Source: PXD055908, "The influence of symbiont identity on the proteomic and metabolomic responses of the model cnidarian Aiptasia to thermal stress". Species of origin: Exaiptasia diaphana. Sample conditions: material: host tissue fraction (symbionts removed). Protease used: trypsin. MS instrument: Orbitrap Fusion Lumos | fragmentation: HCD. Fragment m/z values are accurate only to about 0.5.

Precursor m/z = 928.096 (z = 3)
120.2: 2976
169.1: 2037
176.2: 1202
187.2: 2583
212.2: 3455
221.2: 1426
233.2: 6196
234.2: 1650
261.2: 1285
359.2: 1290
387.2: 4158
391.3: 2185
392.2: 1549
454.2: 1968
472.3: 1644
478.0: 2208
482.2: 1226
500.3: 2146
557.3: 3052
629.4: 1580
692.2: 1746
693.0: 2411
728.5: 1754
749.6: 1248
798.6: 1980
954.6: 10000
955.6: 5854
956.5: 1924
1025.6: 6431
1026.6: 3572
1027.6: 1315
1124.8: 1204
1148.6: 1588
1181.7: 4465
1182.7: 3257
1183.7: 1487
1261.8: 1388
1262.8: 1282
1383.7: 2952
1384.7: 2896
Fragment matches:
  954.6 y9
  1025.6 y10
  955.6 y9 M+1
  1181.7 y12
  387.2 b4
  1026.6 y10 M+1
  1182.7 y12 M+1
  557.3 b6
  478.0 y9++
  500.3 b5
  728.5 y7
  472.3 b10++ or a5
  629.4 y6
  359.2 a4
  749.6 y15++
  482.2 b5-H2O
  1124.8 y11
Assignment: C[Pyro-carbamidomethyl]GGEIGAEADNDIC[Carbamidomethyl]GVGVAPEVNLGGIR
Conf.: doubtful